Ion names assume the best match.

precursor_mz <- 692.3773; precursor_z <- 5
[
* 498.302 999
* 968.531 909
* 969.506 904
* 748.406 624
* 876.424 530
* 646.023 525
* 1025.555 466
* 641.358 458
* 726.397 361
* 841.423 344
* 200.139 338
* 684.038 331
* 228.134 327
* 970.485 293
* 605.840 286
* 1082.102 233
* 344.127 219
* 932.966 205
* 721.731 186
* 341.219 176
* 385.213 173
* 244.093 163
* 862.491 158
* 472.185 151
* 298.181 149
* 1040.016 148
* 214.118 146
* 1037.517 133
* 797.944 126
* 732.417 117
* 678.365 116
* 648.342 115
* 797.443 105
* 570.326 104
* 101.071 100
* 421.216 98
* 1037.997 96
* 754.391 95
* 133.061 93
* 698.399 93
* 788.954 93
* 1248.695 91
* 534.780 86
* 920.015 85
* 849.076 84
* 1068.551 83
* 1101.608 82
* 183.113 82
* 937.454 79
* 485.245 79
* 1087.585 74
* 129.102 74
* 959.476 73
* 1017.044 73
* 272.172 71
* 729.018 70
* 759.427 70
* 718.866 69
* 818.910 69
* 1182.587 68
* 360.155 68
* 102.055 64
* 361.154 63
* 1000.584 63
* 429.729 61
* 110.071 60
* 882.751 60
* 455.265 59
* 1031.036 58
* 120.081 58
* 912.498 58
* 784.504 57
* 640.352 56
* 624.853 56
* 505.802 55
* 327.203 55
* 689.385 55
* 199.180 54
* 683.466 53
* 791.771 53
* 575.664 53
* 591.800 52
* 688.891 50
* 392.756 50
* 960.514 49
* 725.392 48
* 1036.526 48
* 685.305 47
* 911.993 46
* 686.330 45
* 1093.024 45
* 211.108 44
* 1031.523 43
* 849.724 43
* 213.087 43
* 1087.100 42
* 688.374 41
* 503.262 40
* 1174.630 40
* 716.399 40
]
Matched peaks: 272.17 is y2 | 784.50 is y7 | 392.76 is y7(2+) | 1000.58 is y9 | 1248.70 is y11 | 624.85 is y11(2+) | 732.42 is y13(2+) | 788.95 is y14(2+) | 862.49 is y15(2+) | 968.53 is y17(2+) | 646.02 is y17(3+) | 1025.56 is y18(2+) | 684.04 is y18(3+) | 1082.10 is y19(2+) | 721.73 is y19(3+) | 759.43 is y20(3+) | 797.44 is y21(3+) | 498.30 is b4 | 298.18 is b5(2+) | 726.40 is b6 | 841.42 is b7 | 421.22 is b7(2+) | 485.25 is b8(2+) | 1068.55 is b9 | 534.78 is b9(2+) | 1182.59 is b10 | 591.80 is b10(2+) | 648.34 is b11(2+) | 1017.04 is y18-NH3(2+) | 932.97 is b16-NH3(2+) | 698.40 is a6 | 200.14 is int QV-CO | 213.09 is int PD | 214.12 is int VN | 228.13 is int QV | 244.09 is int DQ | 327.20 is int VNL | 341.22 is int NLL | 344.13 is int PMD | 360.16 is int PDF | 472.19 is int PMDQ | 101.07 is Q immonium | 102.06 is E immonium | 120.08 is F immonium
Peptide: RLDIPMDQVNLLNPDFLSKFTSETGKILPR
ID confidence: almost certain
PTMs: none; Elemental formula: C155H253N41O46S; Mass error: +1.8 ppm; Matched intensity: 56%; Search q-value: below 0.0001; Source protein: Small ribosomal subunit protein bS18 (Amuc_0094, B2ULP5); Location: 25-54; Neutral mass: 3456.850 Da; Order taken from the database: R1-I4, P14-D15, S18-K19, F20-T21, S22-E23, T24-L28, P29-R30

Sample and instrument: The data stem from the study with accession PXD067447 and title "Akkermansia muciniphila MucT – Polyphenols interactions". The biological source of the sample is Akkermansia muciniphila ATCC BAA-835. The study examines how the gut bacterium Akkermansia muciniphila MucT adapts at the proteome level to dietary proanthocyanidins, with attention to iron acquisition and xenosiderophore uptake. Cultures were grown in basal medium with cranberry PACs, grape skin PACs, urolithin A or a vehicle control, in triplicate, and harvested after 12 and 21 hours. Conditions of this sample: strain: MucT (ATCC BAA-835); material: cells; medium: basal medium; treatment: vehicle control; time: 21 h. Protease: trypsin. Spectra from Orbitrap Exploris 480, fragmentation method HCD.